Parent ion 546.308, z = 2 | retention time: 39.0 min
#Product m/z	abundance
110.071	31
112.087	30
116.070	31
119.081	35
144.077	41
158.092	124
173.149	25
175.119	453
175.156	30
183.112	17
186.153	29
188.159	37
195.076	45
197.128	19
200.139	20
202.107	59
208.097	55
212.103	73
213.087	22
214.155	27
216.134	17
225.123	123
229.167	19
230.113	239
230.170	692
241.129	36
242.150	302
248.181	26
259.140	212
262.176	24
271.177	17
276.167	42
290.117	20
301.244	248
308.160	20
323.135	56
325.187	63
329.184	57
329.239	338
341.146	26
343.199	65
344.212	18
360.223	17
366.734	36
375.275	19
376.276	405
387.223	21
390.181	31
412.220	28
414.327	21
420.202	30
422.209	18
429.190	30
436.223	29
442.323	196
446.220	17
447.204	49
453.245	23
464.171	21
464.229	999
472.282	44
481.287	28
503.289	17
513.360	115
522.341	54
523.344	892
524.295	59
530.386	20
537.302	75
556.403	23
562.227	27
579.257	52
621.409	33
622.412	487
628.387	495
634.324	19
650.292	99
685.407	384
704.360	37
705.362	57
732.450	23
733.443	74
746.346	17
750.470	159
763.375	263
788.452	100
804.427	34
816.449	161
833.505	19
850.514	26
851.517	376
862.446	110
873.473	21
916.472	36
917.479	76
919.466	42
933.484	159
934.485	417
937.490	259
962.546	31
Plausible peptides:
* (tmt)-VLADGMTR (confident, 99%)
Chemical formula: C43[13C]4H83N12[15N]O14S | Calculated monoisotopic mass: 1090.6008 Da | Share of listed intensity explained: 47% | Bond coverage: 7 of 7 | Precursor neutral mass: 1090.601 Da | Residues whose order the peaks leave open: none
Ions assigned:
immonium R-NH3: 112.087
y1-NH3: 158.092
y1: 175.119
whole tag: 230.170
y2-NH3: 259.140
y2: 276.167
internal GMT: 290.117
a1: 301.244
b1: 329.239
y3-NH3: 390.181
a2: 414.327
b2: 442.323
y4-H2O: 446.220
y4-NH3: 447.204
y4: 464.229
b3: 513.360
precursor-H2O++: 537.302
y5-NH3: 562.227
y5: 579.257
b4: 628.387
y6: 650.292
b5: 685.407
y7-NH3: 746.346
y7: 763.375
a6: 788.452
b6: 816.449

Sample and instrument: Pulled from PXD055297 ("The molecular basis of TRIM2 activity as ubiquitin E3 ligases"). Species in the dataset: Homo sapiens and Mus musculus. The sample: method: TMT isobaric labelling, high pH reversed-phase fractionation, nanoLC-MS/MS DDA; fraction: fraction 10. Digestion was done with trypsin. The peptide ions were fragmented by HCD.